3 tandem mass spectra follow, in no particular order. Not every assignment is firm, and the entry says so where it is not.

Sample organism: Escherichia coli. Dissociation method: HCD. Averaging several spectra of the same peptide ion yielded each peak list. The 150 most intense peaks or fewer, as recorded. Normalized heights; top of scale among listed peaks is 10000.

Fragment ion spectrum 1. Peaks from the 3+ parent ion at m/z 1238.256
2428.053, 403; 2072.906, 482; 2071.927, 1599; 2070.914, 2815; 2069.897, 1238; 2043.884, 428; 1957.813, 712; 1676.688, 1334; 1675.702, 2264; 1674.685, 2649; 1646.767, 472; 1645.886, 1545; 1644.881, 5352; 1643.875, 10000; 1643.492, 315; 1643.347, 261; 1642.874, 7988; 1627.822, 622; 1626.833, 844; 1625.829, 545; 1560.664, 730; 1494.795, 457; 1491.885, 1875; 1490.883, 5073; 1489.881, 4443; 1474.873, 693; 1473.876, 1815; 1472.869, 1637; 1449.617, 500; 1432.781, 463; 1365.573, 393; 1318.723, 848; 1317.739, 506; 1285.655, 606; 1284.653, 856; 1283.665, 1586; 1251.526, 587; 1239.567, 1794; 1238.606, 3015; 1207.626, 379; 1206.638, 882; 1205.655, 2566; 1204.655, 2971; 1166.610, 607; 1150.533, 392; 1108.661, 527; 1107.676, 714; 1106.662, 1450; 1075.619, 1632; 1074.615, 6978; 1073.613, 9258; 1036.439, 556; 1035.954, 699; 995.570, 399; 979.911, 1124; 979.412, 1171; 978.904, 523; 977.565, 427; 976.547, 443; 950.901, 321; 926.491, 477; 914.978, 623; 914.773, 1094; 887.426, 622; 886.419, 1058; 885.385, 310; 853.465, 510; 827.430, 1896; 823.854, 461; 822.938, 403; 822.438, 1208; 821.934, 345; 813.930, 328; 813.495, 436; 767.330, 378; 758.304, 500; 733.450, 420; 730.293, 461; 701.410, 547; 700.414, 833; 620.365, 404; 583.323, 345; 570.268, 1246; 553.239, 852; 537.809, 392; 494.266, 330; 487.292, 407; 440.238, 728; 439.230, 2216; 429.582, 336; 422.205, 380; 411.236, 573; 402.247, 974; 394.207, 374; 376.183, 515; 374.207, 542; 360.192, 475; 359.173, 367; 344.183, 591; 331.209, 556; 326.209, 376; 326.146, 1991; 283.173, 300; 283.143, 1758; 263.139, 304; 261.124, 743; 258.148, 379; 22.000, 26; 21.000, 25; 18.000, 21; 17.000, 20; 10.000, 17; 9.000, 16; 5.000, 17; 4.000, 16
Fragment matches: 1643.875: y15, 1073.613: y10, 1074.615: y10 isotope, 1644.881: y15 isotope, 1204.655: y11, 2070.914: b20 isotope, 1674.685: b16, 1205.655: y11 isotope, 1675.702: b16 isotope, 283.143: a2, 1075.619: y10 2nd isotope, 2071.927: b20 2nd isotope, 1645.886: y15 2nd isotope, 1676.688: b16 2nd isotope, 2069.897: b20, 822.438: y15²⁺, 979.412: b19²⁺ isotope, 979.911: b19²⁺ 2nd isotope, 886.419: b8, 402.247: y4, 1626.833: y15-NH3, 700.414: y7, 887.426: b8 isotope, 1627.822: y15-NH3 isotope, 331.209: y3, 701.410: y7 isotope, 374.207: internal PYI, 978.904: b19²⁺, 1317.739: y12, 2072.906: b20 3rd isotope, 1432.781: y13, 976.547: y9, 813.495: y8, 977.565: y9 isotope, 822.938: y15²⁺ isotope, 359.173: internal FNP, 813.930: y15-NH3²⁺
Sequence: YFNPVGAHPSGDMGEDPQGIPNN[Deamidated]LMPYIAQVAVGR (confidence 80%); or YFNPVGAHPSGDMGEDPQGIPN[Deamidated]NLMPYIAQVAVGR (confidence 5%)
The fragments leave the site open.

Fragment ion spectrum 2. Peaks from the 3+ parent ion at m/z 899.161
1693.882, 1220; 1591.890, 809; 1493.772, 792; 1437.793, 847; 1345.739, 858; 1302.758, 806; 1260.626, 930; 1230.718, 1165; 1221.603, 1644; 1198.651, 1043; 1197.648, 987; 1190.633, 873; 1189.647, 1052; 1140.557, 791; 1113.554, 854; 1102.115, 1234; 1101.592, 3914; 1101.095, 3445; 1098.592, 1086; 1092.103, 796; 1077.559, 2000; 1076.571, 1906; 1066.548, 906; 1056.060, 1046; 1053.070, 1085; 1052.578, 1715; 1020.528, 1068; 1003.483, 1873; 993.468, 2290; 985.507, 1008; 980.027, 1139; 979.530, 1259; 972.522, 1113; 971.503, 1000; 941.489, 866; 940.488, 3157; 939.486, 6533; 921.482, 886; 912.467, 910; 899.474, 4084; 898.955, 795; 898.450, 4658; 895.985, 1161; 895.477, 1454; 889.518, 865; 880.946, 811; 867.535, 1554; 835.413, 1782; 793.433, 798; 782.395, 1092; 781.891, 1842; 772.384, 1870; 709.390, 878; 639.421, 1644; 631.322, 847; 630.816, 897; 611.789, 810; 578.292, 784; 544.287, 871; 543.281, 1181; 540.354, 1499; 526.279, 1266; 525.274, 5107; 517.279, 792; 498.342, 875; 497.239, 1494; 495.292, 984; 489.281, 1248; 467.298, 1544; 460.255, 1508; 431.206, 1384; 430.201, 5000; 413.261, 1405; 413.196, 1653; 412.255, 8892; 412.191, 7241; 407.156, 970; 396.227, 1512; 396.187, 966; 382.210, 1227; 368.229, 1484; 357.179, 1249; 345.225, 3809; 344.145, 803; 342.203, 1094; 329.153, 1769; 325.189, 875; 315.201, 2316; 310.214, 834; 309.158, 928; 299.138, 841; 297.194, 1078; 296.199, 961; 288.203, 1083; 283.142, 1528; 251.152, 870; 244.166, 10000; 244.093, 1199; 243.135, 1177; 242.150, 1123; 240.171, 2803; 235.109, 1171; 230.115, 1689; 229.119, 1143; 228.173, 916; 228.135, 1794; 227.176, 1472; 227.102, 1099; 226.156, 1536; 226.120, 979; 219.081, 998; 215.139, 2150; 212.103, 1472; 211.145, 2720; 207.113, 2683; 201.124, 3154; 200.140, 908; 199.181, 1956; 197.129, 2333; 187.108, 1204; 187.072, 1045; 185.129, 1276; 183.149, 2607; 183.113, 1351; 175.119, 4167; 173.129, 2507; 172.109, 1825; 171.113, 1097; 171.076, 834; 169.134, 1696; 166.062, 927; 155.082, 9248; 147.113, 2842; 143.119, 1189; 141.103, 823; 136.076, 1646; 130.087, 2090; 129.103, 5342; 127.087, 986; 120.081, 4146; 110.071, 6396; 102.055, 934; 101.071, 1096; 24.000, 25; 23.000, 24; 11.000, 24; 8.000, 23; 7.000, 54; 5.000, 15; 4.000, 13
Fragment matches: 244.166: y2, 412.255: y4, 129.103: y1-H2O, 120.081: Imm-F, 1101.592: y20²⁺ isotope, 1101.095: y20²⁺, 147.113: y1, 315.201: y3, 130.087: y1-NH3, 228.135: b3, 1052.578: y19²⁺, 639.421: y6, 467.298: a6, 226.156: y2-H2O, 540.354: y5, 497.239: internal PPNST, 413.261: y4 isotope, 382.210: b5, 1693.882: b17, 1230.718: y11, 101.071: a2, 342.203: internal VEL, 1053.070: y19²⁺ isotope, 297.194: y3-H2O, 495.292: b6, 396.187: internal PPNS, 102.055: Imm-E, 309.158: internal PPN, 200.140: a3, 325.189: b4, 889.518: y8, 1345.739: y12, 299.138: internal PNS, 1591.890: y14, 344.145: internal DVE, 1092.103: y20-H2O²⁺
Sequence: AGVPGIPPNSTLVFDVELLDVKPAPK with a sodium ion in place of a proton (+21.982 Da); the site is not settled (confidence 90%)

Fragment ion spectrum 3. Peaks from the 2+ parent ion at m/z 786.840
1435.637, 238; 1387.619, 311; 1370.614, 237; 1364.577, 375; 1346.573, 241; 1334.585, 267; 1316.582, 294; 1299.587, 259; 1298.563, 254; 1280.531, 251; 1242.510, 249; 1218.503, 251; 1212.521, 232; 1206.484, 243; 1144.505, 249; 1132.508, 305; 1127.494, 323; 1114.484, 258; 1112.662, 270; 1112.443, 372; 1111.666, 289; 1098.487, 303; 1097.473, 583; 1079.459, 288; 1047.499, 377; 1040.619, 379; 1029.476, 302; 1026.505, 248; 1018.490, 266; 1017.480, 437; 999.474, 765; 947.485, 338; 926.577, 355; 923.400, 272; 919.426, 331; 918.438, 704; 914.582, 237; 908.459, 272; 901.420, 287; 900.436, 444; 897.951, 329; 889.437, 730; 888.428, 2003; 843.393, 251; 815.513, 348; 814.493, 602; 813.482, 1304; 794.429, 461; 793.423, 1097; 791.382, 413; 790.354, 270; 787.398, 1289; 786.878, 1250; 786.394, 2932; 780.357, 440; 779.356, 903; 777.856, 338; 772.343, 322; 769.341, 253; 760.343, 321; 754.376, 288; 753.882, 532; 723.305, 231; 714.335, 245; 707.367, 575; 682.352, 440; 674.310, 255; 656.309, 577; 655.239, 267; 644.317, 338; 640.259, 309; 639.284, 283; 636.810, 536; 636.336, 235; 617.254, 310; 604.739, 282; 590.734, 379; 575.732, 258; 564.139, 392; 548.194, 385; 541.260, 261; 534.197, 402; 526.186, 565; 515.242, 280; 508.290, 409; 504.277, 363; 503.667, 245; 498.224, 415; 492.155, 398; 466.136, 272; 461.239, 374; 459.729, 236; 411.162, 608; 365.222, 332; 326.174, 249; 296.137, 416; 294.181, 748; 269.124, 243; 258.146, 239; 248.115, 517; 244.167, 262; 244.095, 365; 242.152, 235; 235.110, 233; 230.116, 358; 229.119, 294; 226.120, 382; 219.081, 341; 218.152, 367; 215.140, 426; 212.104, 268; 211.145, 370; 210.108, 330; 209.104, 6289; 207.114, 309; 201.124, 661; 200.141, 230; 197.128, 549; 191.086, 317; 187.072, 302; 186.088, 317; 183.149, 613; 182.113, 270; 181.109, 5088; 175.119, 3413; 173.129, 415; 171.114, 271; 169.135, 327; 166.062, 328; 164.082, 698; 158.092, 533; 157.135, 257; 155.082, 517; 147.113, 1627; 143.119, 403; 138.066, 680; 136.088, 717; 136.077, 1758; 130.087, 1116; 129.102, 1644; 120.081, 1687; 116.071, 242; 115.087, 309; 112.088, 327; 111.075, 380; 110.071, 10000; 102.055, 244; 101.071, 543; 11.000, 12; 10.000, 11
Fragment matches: 110.071: Imm-H, 209.104: b2, 181.109: a2, 120.081: Imm-F, 129.102: y1-H2O, 147.113: y1, 130.087: y1-NH3, 294.181: y2, 411.162: b4, 526.186: b5, 296.137: b3, 548.194: b10²⁺, 111.075: Imm-H isotope, 1047.499: y9, 1364.577: y12, 777.856: precursor-H2O²⁺, 365.222: y3, 210.108: b2 isotope, 640.259: b12²⁺, 207.114: internal FS-CO, 1029.476: y9-H2O, 639.284: y11²⁺, 604.739: b11²⁺, 515.242: y9-H2O²⁺, 182.113: a2 isotope, 1144.505: y10-H2O, 503.667: b9-H2O²⁺, 1346.573: y12-H2O, 1435.637: y13, 235.110: internal FS
Sequence: HASDDEPFSALAFK with a potassium ion in place of a proton (+37.956 Da) (unlocalised) (confidence 99%)